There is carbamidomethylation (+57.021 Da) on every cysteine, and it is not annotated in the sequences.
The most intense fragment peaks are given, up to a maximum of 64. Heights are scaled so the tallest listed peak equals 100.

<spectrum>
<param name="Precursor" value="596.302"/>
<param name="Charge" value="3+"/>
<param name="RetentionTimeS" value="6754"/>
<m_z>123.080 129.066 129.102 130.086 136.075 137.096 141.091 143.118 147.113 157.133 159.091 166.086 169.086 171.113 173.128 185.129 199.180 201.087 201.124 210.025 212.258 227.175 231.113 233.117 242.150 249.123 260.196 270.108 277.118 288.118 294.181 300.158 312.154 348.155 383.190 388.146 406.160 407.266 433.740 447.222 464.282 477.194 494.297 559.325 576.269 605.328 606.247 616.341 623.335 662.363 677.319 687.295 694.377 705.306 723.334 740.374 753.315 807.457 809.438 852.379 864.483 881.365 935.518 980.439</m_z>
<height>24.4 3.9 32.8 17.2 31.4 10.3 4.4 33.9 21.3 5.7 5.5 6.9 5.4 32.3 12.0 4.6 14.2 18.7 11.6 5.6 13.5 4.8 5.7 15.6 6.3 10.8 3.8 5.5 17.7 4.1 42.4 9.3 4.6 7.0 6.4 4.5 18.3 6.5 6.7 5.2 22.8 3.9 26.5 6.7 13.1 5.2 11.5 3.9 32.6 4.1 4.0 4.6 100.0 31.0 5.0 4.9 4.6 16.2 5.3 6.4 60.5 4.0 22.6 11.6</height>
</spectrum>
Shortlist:
  VAEFEEFAGLAESIFK [99%]
Backbone bonds with an ion: 14 of 15
Observed mass: 1785.884 Da
Peak labels: 129.066 = int. AG, 129.102 = y_1-18, 130.086 = y_1-17, 143.118 = a_2, 147.113 = y_1, 157.133 = int. LA-28, 171.113 = b_2, 173.128 = int. SI-28, 185.129 = int. LA, 201.087 = int. AE, 201.124 = int. SI, 242.150 = int. AGL, 249.123 = int. EF-28, 270.108 = int. AES-18, 277.118 = int. EF, 288.118 = int. AES, 294.181 = y_2, 300.158 = b_3, 348.155 = int. AEF, 406.160 = int. EFE, 407.266 = y_3, 447.222 = b_4, 494.297 = y_4, 576.269 = b_5, 605.328 = y_5-18, 623.335 = y_5, 687.295 = b_6-18, 694.377 = y_6, 705.306 = b_6, 807.457 = y_7, 852.379 = b_7, 864.483 = y_8, 935.518 = y_9, 980.439 = b_9

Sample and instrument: The sample was obtained from Homo sapiens. The sample: material: lung tissue; clinical group: lung adenocarcinoma tumor; method: nanoLC-MS/MS, Q Exactive Plus, data-dependent, label-free. Fragmentation mode: HCD.